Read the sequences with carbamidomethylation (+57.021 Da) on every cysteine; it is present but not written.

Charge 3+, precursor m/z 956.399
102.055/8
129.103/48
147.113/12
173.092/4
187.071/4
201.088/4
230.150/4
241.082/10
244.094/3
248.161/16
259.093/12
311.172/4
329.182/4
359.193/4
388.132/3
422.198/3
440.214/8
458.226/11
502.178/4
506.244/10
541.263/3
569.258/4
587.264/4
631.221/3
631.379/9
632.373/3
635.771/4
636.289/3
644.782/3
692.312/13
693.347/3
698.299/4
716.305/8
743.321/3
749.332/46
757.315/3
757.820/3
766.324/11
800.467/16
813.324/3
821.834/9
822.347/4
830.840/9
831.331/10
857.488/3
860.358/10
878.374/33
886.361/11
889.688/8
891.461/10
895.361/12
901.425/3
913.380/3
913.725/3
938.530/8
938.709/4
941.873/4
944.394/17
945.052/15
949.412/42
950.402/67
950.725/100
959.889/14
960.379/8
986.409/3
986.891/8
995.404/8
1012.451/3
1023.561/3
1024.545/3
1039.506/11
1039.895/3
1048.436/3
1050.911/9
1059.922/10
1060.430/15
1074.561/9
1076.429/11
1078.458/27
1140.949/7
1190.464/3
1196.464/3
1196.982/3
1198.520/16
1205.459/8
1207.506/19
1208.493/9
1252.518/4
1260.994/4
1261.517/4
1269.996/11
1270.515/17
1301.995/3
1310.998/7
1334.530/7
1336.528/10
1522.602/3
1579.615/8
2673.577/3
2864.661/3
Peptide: EAKEEEGKEEEGGEEEEAEGGEEETK - 99%
Mods: none; Molecular formula: C113H175N29O58; Calculated mass: 2866.1636 Da; Backbone bonds with an ion: 19 of 25; Protein match: Neurofilament heavy polypeptide (NEFH, P12036); Measured neutral mass: 2866.175 Da; Order not shown by the fragments: G7-K8, G13-E14, G21-E22
Peaks accounted for: 147.113 y1 | 248.161 y2 | 506.244 y4 | 692.312 y6 | 749.332 y7 | 878.374 y8 | 949.412 y9 | 1078.458 y10 | 1207.506 y11 | 1336.528 y12 | 1522.602 y14 | 1579.615 y15 | 1076.429 y20++ | 1140.949 y21++ | 1205.459 y22++ | 1269.996 y23++ | 913.380 y25+++ | 201.088 b2 | 329.182 b3 | 458.226 b4 | 587.264 b5 | 716.305 b6 | 901.425 b8 | 644.782 b11++ | 766.324 b14++ | 830.840 b15++ | 895.361 b16++ | 959.889 b17++ | 995.404 b18++ | 1059.922 b19++ | 129.103 y1-H2O | 230.150 y2-H2O | 359.193 y3-H2O | 860.358 y8-H2O | 1060.430 y10-H2O | 1190.464 y11-NH3 | 1196.464 y22-H2O++ | 1196.982 y22-NH3++ | 1260.994 y23-H2O++ | 311.172 b3-H2O | 440.214 b4-H2O | 569.258 b5-H2O | 698.299 b6-H2O | 1012.451 b9-H2O | 635.771 b11-H2O++ | 757.315 b14-H2O++ | 757.820 b14-NH3++ | 821.834 b15-H2O++ | 822.347 b15-NH3++ | 886.361 b16-H2O++ | 986.409 b18-H2O++ | 986.891 b18-NH3++ | 1050.911 b19-H2O++ | 1301.995 b24-NH3++ | 102.055 a1 | 173.092 a2 | 950.402 parent-H2O+++ | 950.725 parent-NH3+++ | 187.071 internal-EG | 241.082 internal-EE-H2O | 244.094 internal-EGG | 259.093 internal-EE | 388.132 internal-EEE

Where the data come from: The sample is from Homo sapiens. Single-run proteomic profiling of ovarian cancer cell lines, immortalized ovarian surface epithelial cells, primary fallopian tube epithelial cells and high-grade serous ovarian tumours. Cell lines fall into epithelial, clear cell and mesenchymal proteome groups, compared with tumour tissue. Recorded for this sample: material: cell line; strain: A2780CP70. The digesting enzyme was trypsin. Note that fragmentation was by HCD.